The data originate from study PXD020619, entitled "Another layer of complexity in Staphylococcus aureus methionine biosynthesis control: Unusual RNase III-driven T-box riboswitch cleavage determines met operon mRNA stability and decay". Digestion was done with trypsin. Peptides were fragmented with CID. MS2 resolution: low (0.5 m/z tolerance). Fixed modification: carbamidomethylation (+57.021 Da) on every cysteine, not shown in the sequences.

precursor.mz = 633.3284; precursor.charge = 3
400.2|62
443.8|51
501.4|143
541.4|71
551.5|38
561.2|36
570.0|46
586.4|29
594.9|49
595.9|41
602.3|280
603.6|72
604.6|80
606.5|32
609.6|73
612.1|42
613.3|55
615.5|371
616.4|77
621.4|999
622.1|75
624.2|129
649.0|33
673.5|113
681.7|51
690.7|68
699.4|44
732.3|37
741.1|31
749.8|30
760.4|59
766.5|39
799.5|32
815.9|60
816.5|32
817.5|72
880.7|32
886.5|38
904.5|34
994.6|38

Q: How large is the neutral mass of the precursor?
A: 1896.963 Da, i.e. (m/z − 1.00728) × 3.

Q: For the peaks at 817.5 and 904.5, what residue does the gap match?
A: They sit 87.0 apart, and that matches serine (S) (residue mass 87.0).

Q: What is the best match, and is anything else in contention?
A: LK[+8.0142]VTGNASTNSGSATTTNR[+10.0083] (0.99)

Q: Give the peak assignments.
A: y3 = 400.2, y4 or y10-NH3++ = 501.4, b11++ = 541.4, y5 = 602.3, b13-H2O++ or b13-NH3++ = 604.6, b6 = 621.4, b14++ = 649.0, y6 = 673.5, b15++ = 699.4, y7 = 760.4, y8-H2O = 799.5, y8 = 817.5, b9 = 880.7, y9 = 904.5, b10 = 994.6